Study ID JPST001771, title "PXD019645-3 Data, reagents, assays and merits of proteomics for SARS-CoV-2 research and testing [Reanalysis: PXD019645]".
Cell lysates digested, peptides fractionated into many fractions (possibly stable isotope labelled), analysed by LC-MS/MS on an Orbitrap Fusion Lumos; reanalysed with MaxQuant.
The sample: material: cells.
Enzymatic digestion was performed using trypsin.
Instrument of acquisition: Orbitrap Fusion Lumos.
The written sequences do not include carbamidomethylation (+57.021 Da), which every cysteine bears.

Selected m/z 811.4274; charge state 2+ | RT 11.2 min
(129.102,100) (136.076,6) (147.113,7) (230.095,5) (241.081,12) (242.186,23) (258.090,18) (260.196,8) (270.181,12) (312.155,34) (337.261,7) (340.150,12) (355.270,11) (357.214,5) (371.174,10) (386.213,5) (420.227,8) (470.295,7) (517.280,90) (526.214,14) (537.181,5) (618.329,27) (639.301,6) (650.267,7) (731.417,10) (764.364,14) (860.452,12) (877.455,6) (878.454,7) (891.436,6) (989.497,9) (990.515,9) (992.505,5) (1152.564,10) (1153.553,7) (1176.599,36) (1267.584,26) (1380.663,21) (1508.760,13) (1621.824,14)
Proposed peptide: LKLDYEEITPCLK (almost certain, 99%)
Molecular formula: C73H120N16O23S
Calculated monoisotopic mass: 1620.8433 Da
Precursor error: -1.9 ppm
Share of listed intensity explained: 69%
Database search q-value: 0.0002
Peak identities: y1-H2O+ = 129.102, y4+ = 517.280, y5+ = 618.329, y10+ = 1267.584, b2+ = 242.186, y11+ = 1380.663, int PC = 258.090, y12+ = 1508.760, y7+ = 860.452, b3+ = 355.270, y6+ = 731.417, int PCL = 371.174, y9+ = 1152.564, y8+ = 989.497, y3+ = 420.227, y2+ = 260.196, y1+ = 147.113, b4+ = 470.295, b3-H2O+ = 337.261, Imm-Y = 136.076, b7+ = 891.436, int PC-CO = 230.095, int DYEE = 537.181, int KLD = 357.214